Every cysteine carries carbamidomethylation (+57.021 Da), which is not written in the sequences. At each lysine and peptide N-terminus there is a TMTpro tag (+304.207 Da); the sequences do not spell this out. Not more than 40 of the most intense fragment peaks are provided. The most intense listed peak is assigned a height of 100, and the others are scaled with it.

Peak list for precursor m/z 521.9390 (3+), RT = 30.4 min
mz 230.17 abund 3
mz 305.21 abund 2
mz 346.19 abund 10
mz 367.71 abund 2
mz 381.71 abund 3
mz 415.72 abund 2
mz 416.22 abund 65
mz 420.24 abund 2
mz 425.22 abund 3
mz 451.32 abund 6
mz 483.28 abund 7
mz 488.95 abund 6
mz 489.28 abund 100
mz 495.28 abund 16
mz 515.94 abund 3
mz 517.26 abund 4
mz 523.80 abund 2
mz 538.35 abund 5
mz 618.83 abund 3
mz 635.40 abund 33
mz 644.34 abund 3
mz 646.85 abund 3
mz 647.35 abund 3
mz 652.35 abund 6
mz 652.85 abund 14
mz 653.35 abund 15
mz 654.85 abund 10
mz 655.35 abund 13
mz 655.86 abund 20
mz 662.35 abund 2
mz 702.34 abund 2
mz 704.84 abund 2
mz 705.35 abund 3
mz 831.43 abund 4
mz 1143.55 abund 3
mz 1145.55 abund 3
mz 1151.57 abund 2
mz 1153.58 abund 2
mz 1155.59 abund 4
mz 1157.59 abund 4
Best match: DRDAS(ph)PSK
Posterior probability: 0.99
Modified residues: phosphorylation on S5; Formula: C50[13C]14H109N14[15N]4O24P; Calculated mass: 1562.7951 Da; Matched intensity: 59%; Bonds covered: 6 of 7; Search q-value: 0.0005; Protein match: Probable ATP-dependent RNA helicase DDX23 (DDX23, Q9BUQ8); Location: 10-17; Organism: Homo sapiens; Order not fixed by the main ion series: R2-D3
Explained peaks: tag ion 305.21, b3++ 346.19, b4++ 381.71, b5-H3PO4++ 416.22, b1 420.24, y1 451.32, parent-H3PO4+++ 489.28, parent-H2O+++ 515.94, y7-H3PO4++ 523.80, y2 538.35, y3 635.40, b5-H3PO4 831.43

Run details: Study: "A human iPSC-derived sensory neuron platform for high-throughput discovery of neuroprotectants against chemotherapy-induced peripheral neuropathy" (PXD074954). Sample source (organism): Homo sapiens. Recorded for this sample: run type: fraction series; extract: Fe-NTA phosphopeptide enrichment; fraction: 23. enzyme=trypsin. Recorded with HCD fragmentation (instrument: Orbitrap Ascend).